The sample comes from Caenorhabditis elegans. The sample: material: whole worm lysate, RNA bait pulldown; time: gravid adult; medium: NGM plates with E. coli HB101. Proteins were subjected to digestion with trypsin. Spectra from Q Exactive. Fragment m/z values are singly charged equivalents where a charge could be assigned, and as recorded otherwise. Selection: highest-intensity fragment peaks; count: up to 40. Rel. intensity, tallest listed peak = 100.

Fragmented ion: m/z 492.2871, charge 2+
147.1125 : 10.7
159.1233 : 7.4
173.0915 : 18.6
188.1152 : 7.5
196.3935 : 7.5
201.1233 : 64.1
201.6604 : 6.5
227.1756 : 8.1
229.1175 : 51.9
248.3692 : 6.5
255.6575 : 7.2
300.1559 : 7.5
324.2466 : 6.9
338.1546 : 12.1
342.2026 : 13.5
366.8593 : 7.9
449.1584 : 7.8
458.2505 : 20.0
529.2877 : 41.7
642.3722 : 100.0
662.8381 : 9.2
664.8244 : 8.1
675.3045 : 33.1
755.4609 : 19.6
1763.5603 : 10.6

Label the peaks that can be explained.
458.25 y3 +PWR, 529.29 y4 +A, 642.37 y5 +L, 755.46 y6 +I, 229.12 b2 +DL, 342.20 b3 +I, 201.12 a2, 227.18 internal LI

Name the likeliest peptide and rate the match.
DLILAPWR (confidence 0.95)

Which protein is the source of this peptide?
Uncharacterized protein (CELE_K03B8.6, Q21182), residues 104 to 111.

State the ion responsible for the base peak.
m/z 642.3722: y5, the last 5 residues (LAPWR), charge 1+.

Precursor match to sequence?
Calculation gives m/z 492.2873, hence an error of -0.4 ppm.

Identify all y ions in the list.
y3, y4, y5 and y6.